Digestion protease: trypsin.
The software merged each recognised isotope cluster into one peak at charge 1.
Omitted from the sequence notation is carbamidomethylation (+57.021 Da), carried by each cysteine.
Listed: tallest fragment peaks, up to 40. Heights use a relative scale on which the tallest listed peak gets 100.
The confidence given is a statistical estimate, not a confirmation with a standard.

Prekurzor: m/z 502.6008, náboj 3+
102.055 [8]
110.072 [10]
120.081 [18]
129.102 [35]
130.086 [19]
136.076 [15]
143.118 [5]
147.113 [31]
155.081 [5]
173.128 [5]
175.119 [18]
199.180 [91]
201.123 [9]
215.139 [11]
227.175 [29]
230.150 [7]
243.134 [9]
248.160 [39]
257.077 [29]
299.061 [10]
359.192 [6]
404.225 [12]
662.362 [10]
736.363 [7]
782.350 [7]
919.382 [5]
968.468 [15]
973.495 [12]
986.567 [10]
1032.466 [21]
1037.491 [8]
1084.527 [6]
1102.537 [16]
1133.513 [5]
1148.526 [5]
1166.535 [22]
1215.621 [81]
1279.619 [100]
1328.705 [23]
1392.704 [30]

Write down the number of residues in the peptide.
Residue count: 12.

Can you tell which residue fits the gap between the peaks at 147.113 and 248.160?
Gap 101.047: threonine (T), residue mass 101.048.

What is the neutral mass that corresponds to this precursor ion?
1504.781 Da [(m/z − 1.00728) × 3].

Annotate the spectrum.
y1: 147.113
y2: 248.160
y8: 1037.491
y9: 1166.535
y10: 1279.619
y11: 1392.704
b2: 227.175
y1-H2O: 129.102
y1-NH3: 130.086
y2-H2O: 230.150
y3-H2O: 359.192
y8-CH4SO: 973.495
y9-CH4SO: 1102.537
y9-H2O: 1148.526
y10-CH4SO: 1215.621
y11-CH4SO: 1328.705
a2: 199.180
LE-CO internal: 215.139
LE internal: 243.134
imm. E: 102.055

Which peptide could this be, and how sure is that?
LLLEM(+15.99)ERVEETK - 0.99